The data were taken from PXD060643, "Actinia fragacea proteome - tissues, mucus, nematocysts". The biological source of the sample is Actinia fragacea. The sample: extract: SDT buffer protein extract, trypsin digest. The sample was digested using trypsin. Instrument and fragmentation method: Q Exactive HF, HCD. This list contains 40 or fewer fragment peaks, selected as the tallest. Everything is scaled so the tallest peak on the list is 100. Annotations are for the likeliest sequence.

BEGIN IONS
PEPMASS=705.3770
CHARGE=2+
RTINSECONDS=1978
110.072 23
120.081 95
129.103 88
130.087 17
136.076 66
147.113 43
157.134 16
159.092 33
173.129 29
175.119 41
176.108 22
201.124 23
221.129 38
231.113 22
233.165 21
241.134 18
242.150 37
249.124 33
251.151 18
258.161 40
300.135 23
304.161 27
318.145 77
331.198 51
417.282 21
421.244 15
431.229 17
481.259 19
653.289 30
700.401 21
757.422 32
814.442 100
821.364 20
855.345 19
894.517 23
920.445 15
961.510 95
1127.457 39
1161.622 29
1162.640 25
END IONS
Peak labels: y1 +K 147.113, y4 +AAK 417.282, y7 +PGE 700.401, y8 +G 757.422, y9 +G 814.442, y10 +F 961.510, y10^2 481.259, y12 +SL 1161.622, b2 +FT 249.124, y1-H2O 129.103, y1-NH3 130.087, b2-H2O 231.113, b3-H2O 318.145, b4-H2O 431.229, a2 221.129, internal-SL-CO 173.129, internal-SL 201.124, imm(F) 120.081
Top hit: FTSLFGGPGEAAKK
How sure: high
Calculated monoisotopic mass: 1408.7351 Da | Error: +3.1 ppm | Share of listed intensity explained: 56% | Bonds covered: 7 of 13 | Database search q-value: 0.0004 | Protein: ADAM10 endopeptidase (LOC116291980, A0A6P8HQW9) | Protein positions: 216-229 | Stretches of unproven order: F1-T2, S3-L4, P8-E10, A11-K13